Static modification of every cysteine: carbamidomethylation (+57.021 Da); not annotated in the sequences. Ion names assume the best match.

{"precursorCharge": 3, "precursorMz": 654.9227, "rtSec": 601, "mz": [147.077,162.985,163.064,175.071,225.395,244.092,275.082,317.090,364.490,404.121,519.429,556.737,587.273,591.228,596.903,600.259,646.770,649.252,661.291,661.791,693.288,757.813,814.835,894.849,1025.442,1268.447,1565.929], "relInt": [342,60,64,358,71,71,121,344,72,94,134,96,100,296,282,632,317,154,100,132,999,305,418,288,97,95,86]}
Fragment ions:
- 587.273: y4
- 1025.442: y8
- 556.737: y9(2+) +S
- 600.259: y10(2+) +S
- 693.288: y12(2+) +GE
- 757.813: y13(2+) +E
- 814.835: y14(2+) +N
- 894.849: y15(2+) +C
- 596.903: y15(3+)
- 175.071: b2 +SS
- 661.291: y12-CH4SO(2+)
- 317.090: b3-H2O
- 147.077: a2
- 649.252: prec-NH3(3+)
- 244.092: int(NE)
- 275.082: int(CN)
- 404.121: int(CNE)
- 661.791: y12-CH4SO(2+) isotope
Possible sequences: {"SSCNEGESSSTSYM[+15.9949]HQR": "very high"}
PTMs: oxidation on M14 | Theoretical neutral mass: 1961.7480 Da | Error: -0.9 ppm | Share of listed intensity explained: 81% | Taxon: Homo sapiens | Precursor neutral mass: 1961.746 Da | Order not fixed by the main ion series: G6-E7, S10-Y13, M14-R17

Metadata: Sampled organism(s): Homo sapiens. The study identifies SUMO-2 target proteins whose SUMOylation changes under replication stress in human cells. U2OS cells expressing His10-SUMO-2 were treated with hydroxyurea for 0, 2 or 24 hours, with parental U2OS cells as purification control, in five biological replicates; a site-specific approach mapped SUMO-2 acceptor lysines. Conditions of this sample: strain: U2OS; treatment: untreated; time: 0 h; extract: His10-SUMO-2 conjugate purification (denaturing). The protease here was trypsin. Fragmented using HCD.